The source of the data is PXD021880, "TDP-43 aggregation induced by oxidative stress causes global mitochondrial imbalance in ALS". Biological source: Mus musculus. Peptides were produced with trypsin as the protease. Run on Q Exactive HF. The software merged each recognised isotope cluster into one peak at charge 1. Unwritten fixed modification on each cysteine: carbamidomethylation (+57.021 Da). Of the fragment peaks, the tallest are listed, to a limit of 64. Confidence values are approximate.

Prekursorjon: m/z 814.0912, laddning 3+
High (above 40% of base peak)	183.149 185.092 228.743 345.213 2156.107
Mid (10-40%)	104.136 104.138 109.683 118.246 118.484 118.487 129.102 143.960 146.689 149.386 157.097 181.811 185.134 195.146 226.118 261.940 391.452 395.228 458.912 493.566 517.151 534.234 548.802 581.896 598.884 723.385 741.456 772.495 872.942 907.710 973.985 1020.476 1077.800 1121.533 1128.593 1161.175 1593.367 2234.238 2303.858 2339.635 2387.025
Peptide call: SPVPITTPSDPIDREIEFTPTK (0.60)
Measured neutral mass: 2439.252 Da
Peaks accounted for:
y_1-H2O+	129.102
a_2+	157.097
b_2+	185.092
y_3+	345.213
y_12++	723.385
y_15++	872.942
y_17++	973.985
y_20++	1128.593